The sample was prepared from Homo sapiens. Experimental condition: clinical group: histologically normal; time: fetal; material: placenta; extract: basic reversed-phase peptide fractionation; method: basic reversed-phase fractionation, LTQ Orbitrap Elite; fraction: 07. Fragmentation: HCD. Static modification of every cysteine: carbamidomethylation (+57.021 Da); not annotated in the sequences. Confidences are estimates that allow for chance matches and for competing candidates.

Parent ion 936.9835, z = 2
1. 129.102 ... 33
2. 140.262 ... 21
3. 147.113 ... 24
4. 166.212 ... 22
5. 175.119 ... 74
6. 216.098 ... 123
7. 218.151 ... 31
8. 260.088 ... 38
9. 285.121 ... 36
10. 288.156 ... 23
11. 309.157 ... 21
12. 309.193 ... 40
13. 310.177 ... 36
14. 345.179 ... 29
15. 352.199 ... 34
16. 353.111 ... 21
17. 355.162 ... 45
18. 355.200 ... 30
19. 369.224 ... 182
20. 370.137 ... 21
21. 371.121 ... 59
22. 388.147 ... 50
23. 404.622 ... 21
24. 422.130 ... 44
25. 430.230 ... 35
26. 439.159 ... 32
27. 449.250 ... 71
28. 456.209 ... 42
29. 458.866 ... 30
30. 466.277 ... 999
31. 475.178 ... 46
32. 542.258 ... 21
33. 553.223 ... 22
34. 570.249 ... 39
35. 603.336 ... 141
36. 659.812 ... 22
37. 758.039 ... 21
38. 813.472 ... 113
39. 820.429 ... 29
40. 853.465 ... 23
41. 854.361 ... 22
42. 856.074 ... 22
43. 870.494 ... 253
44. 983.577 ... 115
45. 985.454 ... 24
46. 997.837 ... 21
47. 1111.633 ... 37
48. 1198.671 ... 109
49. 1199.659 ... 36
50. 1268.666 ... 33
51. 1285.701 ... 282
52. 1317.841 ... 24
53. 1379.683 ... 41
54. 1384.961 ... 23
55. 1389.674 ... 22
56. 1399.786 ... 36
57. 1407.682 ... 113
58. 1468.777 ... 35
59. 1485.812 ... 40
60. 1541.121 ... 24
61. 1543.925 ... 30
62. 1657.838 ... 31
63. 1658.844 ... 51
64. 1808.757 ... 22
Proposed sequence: SQGDSISSQLGPIHPPPR (prob. 0.99)
Elemental formula: C80H129N25O27; Theoretical neutral mass: 1871.9490 Da; Precursor error: +1.9 ppm; Matched intensity: 76%; From protein: Far upstream element-binding protein 2 (KHSRP, Q92945); Neutral mass: 1871.952 Da
Peak annotations: y1+ = 175.119, b2+ = 216.098, int(GDS) = 260.088, int(SIS) = 288.156, y3-NH3+ = 352.199, y3+ = 369.224, b4-H2O+ = 370.137, b4-NH3+ = 371.121, b4+ = 388.147, y4-NH3+ = 449.250, y4+ = 466.277, b5+ = 475.178, b6-H2O+ = 570.249, y5+ = 603.336, y7+ = 813.472, y16-H2O++ = 820.429, y8-NH3+ = 853.465, y8+ = 870.494, y9+ = 983.577, b10-H2O+ = 985.454, y10+ = 1111.633, y11+ = 1198.671, y12-NH3+ = 1268.666, y12+ = 1285.701, a14+ = 1379.683, b14-H2O+ = 1389.674, b14+ = 1407.682, y14-NH3+ = 1468.777, y14+ = 1485.812